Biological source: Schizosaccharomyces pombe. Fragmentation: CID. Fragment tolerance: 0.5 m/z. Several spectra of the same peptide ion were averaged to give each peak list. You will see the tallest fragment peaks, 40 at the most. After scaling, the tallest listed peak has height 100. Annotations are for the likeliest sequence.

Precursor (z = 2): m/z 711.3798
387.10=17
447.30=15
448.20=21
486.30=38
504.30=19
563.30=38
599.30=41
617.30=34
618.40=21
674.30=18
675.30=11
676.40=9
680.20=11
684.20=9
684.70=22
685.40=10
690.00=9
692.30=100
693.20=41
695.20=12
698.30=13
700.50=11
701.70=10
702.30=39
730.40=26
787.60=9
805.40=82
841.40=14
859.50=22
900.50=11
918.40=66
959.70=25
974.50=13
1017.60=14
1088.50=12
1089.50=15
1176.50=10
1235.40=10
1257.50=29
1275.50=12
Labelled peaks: y4 at 448.20 | y5 at 563.30 | y6 at 692.30 | y7 at 805.40 | y8 at 918.40 | y9 at 1017.60 | y10 at 1088.50 | b5 at 504.30 | b6 at 617.30 | b7 at 730.40 | b8 at 859.50 | b9 at 974.50 | b10 at 1089.50 | b11 at 1176.50 | b12 at 1275.50 | y6-H2O at 674.30 | y8-H2O at 900.50 | b4-H2O at 387.10 | b5-H2O at 486.30 | b6-H2O at 599.30 | b8-H2O at 841.40 | precursor-H2O++ at 702.30 | y6 isotope at 693.20
Likeliest peptide: SVFAVLLEDDSVK
Reliability: 99%
Modified residues: none
Chemical formula: C64H104N14O22
Theoretical neutral mass: 1420.7450 Da
Matched intensity: 75%
Bond coverage: 10 of 12
Residues the ladder does not order: S1-F3